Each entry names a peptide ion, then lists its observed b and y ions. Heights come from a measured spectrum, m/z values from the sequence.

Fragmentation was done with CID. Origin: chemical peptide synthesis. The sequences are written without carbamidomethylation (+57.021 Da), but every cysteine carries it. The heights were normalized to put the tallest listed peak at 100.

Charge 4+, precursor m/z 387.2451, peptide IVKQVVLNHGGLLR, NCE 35
478.296 (100) [y13+++]; 489.796 (42) [y9++]; 568.382 (14) [b5]; 326.866 (12) [y9+++]; 515.330 (7) [y5]; 213.160 (6) [b2]; 539.330 (4) [y10++]; 516.322 (3) [b9++]; 469.313 (2) [b4]; 175.119 (2) [y1]
458.309 (2) [y4]; 363.557 (2) [b10+++]; 652.389 (2) [y6]; 667.407 (1) [y12++]; 667.450 (1) [b6]; 288.203 (1) [y2]; 341.255 (1) [b3]; 401.287 (1) [y3]; 229.658 (1) [y4++]; 573.343 (1) [b11++]
235.160 (1) [b4++]; 402.575 (1) [y11+++]; 201.147 (1) [y3++]; 171.131 (1) [b3++]; 258.169 (1) [y5++]; 447.792 (1) [b8++]; 390.771 (1) [b7++]; 766.432 (1) [y7]; 629.885 (1) [b12++]; 256.149 (1) [y7+++]
420.259 (1) [b12+++]; 879.516 (1) [y8]; 218.134 (1) [y6+++]; 686.427 (1) [b13++]; 978.584 (1) [y9]; 780.534 (1) [b7]; 894.577 (1) [b8]; 1031.636 (1) [b9]

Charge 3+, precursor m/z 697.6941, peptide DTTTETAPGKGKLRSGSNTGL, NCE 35
772.407 (100) [b15++]; 772.431 (100) [y16++]; 887.476 (98) [y18++]; 686.389 (89) [y14++]; 938.000 (82) [y19++]; 836.952 (78) [y17++]; 721.907 (35) [y15++]; 980.490 (18) [b20++]; 951.979 (16) [b19++]; 901.456 (13) [b18++]
635.299 (9) [y7]; 530.251 (6) [b11++]; 874.379 (5) [b9]; 904.485 (5) [y9]; 649.268 (5) [b6]; 844.434 (4) [b17++]; 545.304 (4) [y11++]; 728.891 (3) [b14++]; 548.220 (3) [b5]; 548.267 (3) [y6]
1089.601 (3) [y11]; 791.401 (3) [y8]; 637.862 (2) [y13++]; 217.082 (2) [b2]; 650.841 (2) [b13++]; 609.352 (2) [y12++]; 720.305 (2) [b7]; 594.299 (1) [b12++]; 419.177 (1) [b4]; 318.130 (1) [b3]
290.171 (1) [y3]; 491.246 (1) [y5]; 817.357 (1) [b8]; 404.214 (1) [y4]; 1371.770 (1) [y14]; 988.524 (1) [y20++]; 1032.580 (1) [y10]; 1187.590 (1) [b12]; 1059.495 (1) [b11]; 1002.474 (1) [b10]
396.204 (1) [y8++]; 1274.718 (1) [y13]; 1217.696 (1) [y12]

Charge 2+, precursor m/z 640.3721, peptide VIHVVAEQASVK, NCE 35
534.296 (100) [y10++]; 831.457 (55) [y8]; 930.525 (30) [y9]; 732.389 (25) [y7]; 350.219 (25) [b3]; 449.287 (18) [b4]; 548.355 (12) [b5]; 661.352 (9) [y6]; 619.393 (9) [b6]; 1067.584 (6) [y10]
532.309 (5) [y5]; 947.531 (5) [b9]; 590.838 (4) [y11++]; 748.435 (4) [b7]; 333.213 (4) [y3]; 876.494 (3) [b8]; 404.250 (2) [y4]; 1034.563 (2) [b10]; 1133.631 (1) [b11]; 246.181 (1) [y2]
567.319 (1) [b11++]; 517.785 (1) [b10++]; 474.269 (1) [b9++]; 213.160 (1) [b2]; 438.751 (1) [b8++]; 331.179 (1) [y6++]; 310.200 (1) [b6++]; 416.232 (1) [y8++]; 1180.668 (1) [y11]

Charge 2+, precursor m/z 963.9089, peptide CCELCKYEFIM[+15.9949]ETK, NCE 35
1076.497 (100) [y8]; 450.111 (86) [b3]; 784.391 (84) [y6]; 913.434 (75) [y7]; 1364.622 (68) [y10]; 1204.592 (67) [y9]; 1143.427 (64) [b8]; 1403.579 (64) [b10]; 524.238 (63) [y4]; 1477.707 (42) [y11]
1290.495 (40) [b9]; 563.195 (38) [b4]; 1679.657 (36) [b12]; 723.226 (33) [b5]; 1014.384 (32) [b7]; 851.321 (32) [b6]; 775.811 (27) [b11++]; 883.894 (27) [y13++]; 637.323 (25) [y5]; 739.357 (21) [y11++]
321.069 (21) [b2]; 890.856 (16) [b13++]; 377.203 (15) [y3]; 702.293 (13) [b10++]; 507.696 (13) [b7++]; 1550.615 (12) [b11]; 1606.749 (10) [y12]; 1780.705 (4) [b13]; 572.217 (2) [b8++]

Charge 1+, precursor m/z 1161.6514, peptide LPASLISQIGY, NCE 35
923.556 (100) [b9]; 810.472 (80) [b8]; 595.381 (25) [b6]; 980.578 (25) [b10]; 482.297 (25) [b5]; 793.445 (11) [y7]; 567.277 (9) [y5]; 680.361 (5) [y6]; 369.213 (5) [b4]; 682.413 (5) [b7]
1048.567 (3) [y10]; 880.477 (2) [y8]; 480.245 (1) [y4]; 951.515 (1) [y9]; 352.187 (1) [y3]